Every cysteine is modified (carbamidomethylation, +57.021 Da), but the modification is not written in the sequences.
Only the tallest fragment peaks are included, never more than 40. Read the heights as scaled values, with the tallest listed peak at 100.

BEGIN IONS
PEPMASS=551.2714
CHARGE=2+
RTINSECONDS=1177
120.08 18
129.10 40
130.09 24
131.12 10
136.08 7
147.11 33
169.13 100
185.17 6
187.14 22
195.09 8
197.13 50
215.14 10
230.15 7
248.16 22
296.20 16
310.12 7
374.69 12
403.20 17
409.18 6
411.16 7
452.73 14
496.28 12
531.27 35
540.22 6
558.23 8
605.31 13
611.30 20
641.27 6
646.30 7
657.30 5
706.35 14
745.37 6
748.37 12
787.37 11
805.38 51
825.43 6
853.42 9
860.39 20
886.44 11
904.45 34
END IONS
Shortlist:
1) IQDVDPVCR, 90%
Mods: only the fixed ones
Bonds covered: 4 of 8
Observed mass: 1100.528 Da
Annotation: 531.27 is y4, 646.30 is y5, 745.37 is y6, 860.39 is y7

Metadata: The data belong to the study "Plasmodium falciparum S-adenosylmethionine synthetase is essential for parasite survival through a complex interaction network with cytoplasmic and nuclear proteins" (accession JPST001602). Conditions of this sample: organism: Plasmodium falciparum; strain: NF54; extract: streptavidin pull-down of biotinylated proteins; method: nanoLC-MS/MS Orbitrap Exploris 480 DDA positive mode. Enzymatic digestion was performed using trypsin. Ions fragmented via HCD.